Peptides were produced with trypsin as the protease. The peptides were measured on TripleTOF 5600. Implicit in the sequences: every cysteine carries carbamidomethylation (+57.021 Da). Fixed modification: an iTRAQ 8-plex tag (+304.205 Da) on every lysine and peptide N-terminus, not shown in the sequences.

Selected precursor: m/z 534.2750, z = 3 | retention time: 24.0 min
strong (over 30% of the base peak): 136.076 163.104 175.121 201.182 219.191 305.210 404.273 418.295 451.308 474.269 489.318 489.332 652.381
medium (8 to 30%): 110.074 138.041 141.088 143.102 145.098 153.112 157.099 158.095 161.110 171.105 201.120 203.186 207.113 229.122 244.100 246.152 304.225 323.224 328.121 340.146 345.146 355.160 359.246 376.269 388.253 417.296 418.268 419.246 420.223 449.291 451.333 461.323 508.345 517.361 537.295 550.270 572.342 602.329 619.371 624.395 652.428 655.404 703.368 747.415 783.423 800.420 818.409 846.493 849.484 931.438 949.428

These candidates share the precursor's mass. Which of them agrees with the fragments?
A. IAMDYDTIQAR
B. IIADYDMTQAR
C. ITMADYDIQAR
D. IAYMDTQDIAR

IAYMDTQDIAR, option D.

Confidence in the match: 0.99
Annotation: y(1) (175.121) | y(2) (246.152) | y(3) (359.246) | y(4) (474.269) | y(5) (602.329) | y(6) (703.368) | y(7) (818.409) | y(8) (949.428) | b(1) (418.295) | b(2) (489.332) | b(3) (652.381) | b(4) (783.423) | y(1)-NH3 (158.095) | y(2)-NH3 (229.122) | y(7)-H2O (800.420) | y(8)-H2O (931.438) | a(2) (461.323) | a(3) (624.395) | Imm-Y (136.076) | whole tag (305.210)